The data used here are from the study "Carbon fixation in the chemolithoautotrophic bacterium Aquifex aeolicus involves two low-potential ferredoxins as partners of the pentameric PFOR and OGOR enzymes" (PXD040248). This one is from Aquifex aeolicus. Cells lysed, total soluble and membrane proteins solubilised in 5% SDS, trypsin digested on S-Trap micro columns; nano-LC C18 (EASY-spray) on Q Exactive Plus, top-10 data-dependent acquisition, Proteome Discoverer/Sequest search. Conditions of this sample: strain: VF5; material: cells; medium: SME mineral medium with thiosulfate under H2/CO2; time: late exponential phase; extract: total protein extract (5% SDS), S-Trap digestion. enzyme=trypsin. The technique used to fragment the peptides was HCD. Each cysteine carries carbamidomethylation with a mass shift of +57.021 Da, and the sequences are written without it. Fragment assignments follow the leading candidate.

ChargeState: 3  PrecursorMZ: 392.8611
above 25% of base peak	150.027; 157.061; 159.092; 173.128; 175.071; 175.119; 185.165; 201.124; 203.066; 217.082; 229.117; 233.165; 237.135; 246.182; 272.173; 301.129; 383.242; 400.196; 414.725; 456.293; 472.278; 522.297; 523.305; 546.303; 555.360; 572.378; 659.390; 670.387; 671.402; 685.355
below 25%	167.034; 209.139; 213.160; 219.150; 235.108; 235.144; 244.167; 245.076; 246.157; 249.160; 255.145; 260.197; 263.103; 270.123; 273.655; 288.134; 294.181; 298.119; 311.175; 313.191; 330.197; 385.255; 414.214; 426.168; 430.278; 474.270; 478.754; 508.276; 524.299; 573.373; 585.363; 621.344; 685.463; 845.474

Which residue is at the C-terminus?
Lysine, symbol K.

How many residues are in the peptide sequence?
A total of 9 residues.

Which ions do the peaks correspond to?
246.182 [y2 +VK], 383.242 [y3 +H], 546.303 [y4 +Y], 273.655 [y4 2+], 659.390 [y5 +I], 330.197 [y5 2+], 845.474 [y6 +W], 203.066 [b2 +SD], 414.725 [y6-NH3 2+], 478.754 [y7-H2O 2+], 175.071 [a2], 400.196 [YHV internal], 414.214 [IYH internal], 159.092 [Imm-W]

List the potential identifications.
SDEWIYHVK
Certainty: 99%
Probable second peptide in the scan: IDVAIPR, charge 2, m/z 392.24; its peaks: 175.119 [y1], 229.117 [b2], 272.173 [y2], 385.255 [y3], 456.293 [y4], 555.360 [y5], 670.387 [y6]